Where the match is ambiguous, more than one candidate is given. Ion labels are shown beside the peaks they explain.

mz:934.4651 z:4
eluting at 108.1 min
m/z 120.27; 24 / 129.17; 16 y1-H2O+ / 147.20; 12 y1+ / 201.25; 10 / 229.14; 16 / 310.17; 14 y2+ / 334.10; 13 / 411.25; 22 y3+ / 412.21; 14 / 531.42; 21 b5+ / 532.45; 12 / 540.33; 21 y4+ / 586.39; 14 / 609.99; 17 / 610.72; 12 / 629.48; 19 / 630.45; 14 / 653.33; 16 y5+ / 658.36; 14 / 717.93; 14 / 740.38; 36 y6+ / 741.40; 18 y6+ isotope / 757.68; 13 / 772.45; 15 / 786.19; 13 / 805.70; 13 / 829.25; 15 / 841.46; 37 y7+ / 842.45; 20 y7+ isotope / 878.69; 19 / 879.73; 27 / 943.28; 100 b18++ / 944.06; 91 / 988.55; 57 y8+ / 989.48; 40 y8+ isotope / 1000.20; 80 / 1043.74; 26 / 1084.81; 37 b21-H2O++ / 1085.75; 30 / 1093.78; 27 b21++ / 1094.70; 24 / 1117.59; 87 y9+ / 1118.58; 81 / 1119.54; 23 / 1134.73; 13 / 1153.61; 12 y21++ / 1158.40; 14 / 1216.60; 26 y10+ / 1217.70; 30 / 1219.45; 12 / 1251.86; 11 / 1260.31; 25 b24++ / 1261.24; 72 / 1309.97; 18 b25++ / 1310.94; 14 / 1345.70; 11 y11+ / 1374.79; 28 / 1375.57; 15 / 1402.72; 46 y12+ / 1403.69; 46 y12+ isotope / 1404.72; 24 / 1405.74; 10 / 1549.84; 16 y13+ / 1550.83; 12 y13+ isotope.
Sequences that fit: {"SSLKDPEKGMWGLVNNAGISTFGEVEFTSLETYK": "99%"}
Modified residues: none | Molecular formula: C167H256N40O55S | Calculated monoisotopic mass: 3733.8185 Da | Precursor mass error: +3.4 ppm | Explained intensity: 47% | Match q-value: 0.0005 | Organism: Homo sapiens | Residues the ladder does not order: S1-D5, P6-L13, V14-G18, I19-T21

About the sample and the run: The origin of the sample is Homo sapiens. Conditions of this sample: strain: MDA-MB-231; material: cell lysate; treatment: plated on fibrillar type I collagen; time: 90 min on collagen; extract: anti-GFP immunoprecipitation (GFP-Trap), on-bead digest. Proteins were digested with trypsin. Tandem mass spectra were obtained on Orbitrap Fusion by means of HCD fragmentation. Fragment tolerance: 0.5 m/z.